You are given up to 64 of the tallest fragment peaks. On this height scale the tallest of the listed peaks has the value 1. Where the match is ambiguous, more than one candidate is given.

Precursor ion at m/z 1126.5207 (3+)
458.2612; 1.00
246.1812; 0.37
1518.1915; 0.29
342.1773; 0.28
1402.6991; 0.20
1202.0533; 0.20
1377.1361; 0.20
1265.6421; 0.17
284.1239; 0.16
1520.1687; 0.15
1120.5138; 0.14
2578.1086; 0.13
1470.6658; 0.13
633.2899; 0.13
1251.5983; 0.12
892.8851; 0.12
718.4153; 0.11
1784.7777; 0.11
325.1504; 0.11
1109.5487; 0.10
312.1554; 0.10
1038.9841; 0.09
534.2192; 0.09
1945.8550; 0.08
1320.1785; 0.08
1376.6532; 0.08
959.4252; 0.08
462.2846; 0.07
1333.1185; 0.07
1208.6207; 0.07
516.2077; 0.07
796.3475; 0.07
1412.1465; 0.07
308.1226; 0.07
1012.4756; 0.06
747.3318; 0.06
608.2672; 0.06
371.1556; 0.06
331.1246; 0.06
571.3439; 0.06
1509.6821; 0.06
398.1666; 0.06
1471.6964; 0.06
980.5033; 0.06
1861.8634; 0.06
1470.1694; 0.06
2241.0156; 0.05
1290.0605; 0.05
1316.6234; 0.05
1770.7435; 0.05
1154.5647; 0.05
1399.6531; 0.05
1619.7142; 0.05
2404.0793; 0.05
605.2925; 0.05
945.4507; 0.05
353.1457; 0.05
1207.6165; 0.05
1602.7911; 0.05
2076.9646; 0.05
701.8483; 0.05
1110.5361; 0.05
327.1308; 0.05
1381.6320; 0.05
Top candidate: NLNPDASYVYYC(+57.02)ANETVHGVEFDFIPDVK selected as M+1
Probability: 0.90
Mods: carbamidomethylation on C12 | Molecular formula: C153H218N36O49S | Monoisotopic mass: 3375.5394 Da | Bond coverage: 16 of 28 | Protein match: Phosphoserine aminotransferase (PSAT1, Q9Y617) | Protein's organism: Homo sapiens | Precursor neutral mass: 3376.540 Da (M+1 peak) | Order taken from the database: N1-N3, P4-D5, A6-S7, C12-V17, F22-D23, P26-D27, V28-K29
Marked peaks: y4 458.2612; y2 246.1812; y26++ 1518.1915; b3 342.1773; y12 1402.6991; y20++ 1202.0533; y11 1265.6421; PDA internal 284.1239; y19++ 1120.5138; PDASYV internal 633.2899; y21++ 1251.5983; y6 718.4153; b3-NH3 325.1504; y9 1109.5487; PDV internal 312.1554; y18++ 1038.9841; PDASY internal 534.2192; y22++ 1333.1185; y10 1208.6207; y24++ 1412.1465; b6-NH3 608.2672; PDAS internal 371.1556; y5 571.3439; y26-NH3++ 1509.6821; NPDA internal 398.1666; y8 980.5033; y18 2076.9646; y12++ 701.8483; NPD internal 327.1308

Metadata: The sample derives from Homo sapiens. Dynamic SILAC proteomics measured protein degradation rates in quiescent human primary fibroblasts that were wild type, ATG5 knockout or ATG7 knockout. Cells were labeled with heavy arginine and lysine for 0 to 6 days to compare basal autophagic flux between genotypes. Recorded for this sample: strain: HCA2-hTert; material: primary fibroblasts; genotype: ATG5 knockout; treatment: heavy SILAC labeling (13C6 Arg, 13C6 Lys); time: 4 days of labeling; medium: SILAC MEM with 15% dialyzed FBS; setting: confluent quiescent culture; fraction: 5. Method used for fragmentation: HCD.